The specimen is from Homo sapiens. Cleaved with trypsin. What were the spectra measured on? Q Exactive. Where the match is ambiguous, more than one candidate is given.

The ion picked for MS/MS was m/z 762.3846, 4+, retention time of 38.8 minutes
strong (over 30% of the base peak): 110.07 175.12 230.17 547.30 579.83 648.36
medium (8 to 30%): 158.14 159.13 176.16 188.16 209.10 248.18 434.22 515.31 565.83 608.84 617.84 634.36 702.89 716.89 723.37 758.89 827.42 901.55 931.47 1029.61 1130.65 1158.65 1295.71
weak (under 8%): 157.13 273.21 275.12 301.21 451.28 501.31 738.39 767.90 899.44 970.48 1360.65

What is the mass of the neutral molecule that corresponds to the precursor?
Computed: 3045.509 Da. Method: (m/z − 1.00728) × 4.

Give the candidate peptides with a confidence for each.
[+229.1629]-AK[+229.1629]NEQEHHAGGDS[+79.9663]QK[+229.1629]DIMQR
Match confidence: 0.99

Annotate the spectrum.
110.07 imm H, 175.12 y1, 209.10 internal HA, 230.17 cleaved tag, 273.21 a1, 275.12 internal HH, 301.21 b1, 434.22 y3, 451.28 b4²⁺, 515.31 b5²⁺, 547.30 y4, 579.83 b6²⁺, 608.84 y8-H3PO4²⁺, 648.36 b7²⁺, 716.89 b8²⁺, 723.37 y11-H3PO4²⁺, 758.89 y12-H3PO4²⁺, 827.42 y13-H3PO4²⁺, 901.55 b4, 1029.61 b5, 1130.65 a6, 1158.65 b6, 1295.71 b7

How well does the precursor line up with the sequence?
Expected m/z 762.3838; deviation +1.1 ppm.